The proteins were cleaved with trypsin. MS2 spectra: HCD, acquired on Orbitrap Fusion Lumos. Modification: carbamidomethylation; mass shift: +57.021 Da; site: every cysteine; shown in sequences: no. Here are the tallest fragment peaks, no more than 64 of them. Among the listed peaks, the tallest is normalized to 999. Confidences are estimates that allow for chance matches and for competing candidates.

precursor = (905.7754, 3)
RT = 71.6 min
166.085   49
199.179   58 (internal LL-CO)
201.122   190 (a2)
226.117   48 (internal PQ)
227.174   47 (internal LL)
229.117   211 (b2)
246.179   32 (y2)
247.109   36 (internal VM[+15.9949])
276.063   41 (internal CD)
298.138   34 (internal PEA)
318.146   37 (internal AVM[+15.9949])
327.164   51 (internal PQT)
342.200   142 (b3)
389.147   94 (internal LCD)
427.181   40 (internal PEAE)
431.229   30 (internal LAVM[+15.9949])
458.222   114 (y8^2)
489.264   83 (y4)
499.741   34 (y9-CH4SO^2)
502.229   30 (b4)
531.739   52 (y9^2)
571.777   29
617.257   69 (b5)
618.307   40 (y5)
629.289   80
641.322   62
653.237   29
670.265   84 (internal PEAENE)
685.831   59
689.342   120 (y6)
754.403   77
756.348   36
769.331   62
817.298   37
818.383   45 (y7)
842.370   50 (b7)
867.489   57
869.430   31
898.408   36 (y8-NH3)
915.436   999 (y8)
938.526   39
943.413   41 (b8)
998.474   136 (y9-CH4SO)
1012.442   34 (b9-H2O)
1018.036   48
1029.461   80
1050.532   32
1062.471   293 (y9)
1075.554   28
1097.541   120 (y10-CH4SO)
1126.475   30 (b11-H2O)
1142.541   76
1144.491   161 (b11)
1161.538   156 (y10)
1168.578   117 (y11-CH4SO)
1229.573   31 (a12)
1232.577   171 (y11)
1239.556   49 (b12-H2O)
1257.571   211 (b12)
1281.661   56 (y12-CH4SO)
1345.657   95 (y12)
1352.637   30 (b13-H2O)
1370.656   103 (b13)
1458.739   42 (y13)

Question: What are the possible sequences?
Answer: DLLCDPQTSGGLLLAVM[+15.9949]PEAENEVK
Confidence in the match: confident

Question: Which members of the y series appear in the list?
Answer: y2, y4, y5, y6, y7, y8, y9, y10, y11, y12 and y13.